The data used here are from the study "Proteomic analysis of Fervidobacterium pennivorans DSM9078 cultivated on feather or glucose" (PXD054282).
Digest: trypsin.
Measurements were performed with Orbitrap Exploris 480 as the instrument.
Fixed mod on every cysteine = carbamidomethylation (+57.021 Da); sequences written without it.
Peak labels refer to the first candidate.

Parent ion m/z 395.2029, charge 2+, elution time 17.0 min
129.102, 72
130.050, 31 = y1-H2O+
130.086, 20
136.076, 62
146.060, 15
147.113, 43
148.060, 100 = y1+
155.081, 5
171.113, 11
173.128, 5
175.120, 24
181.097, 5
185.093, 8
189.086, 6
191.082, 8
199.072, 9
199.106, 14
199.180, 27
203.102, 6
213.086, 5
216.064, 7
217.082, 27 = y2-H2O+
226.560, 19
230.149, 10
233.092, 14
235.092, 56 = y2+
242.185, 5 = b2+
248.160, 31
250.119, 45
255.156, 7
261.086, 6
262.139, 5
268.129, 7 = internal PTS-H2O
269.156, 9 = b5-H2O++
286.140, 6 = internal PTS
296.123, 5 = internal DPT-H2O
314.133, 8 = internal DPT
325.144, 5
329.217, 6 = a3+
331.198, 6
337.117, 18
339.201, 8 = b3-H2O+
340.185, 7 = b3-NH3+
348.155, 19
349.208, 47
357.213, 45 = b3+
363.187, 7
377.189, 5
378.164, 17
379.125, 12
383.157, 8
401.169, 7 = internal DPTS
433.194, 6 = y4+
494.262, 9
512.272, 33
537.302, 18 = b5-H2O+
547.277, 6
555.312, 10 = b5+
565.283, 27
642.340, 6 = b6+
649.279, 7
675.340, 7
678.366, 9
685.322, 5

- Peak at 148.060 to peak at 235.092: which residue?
  It works out to 87.032, which fits serine (S) (residue mass 87.032).

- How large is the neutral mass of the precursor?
  788.391 Da = 2 × (m/z − 1.00728).

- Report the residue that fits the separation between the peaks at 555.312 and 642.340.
  The match is serine (S): gap 87.028, residue mass 87.032.

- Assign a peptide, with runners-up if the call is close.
  KIDPTSE (85%)

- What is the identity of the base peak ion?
  m/z 148.060 represents y1+, namely the last residue (E), charge 1+.

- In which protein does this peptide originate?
  Glutamine synthetase, type I (Ferpe_1870, H9UEH6), residues 378 to 384.

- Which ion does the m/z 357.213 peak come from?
  It is b3+ at m/z 357.213: the first 3 residues (KID), charge 1+.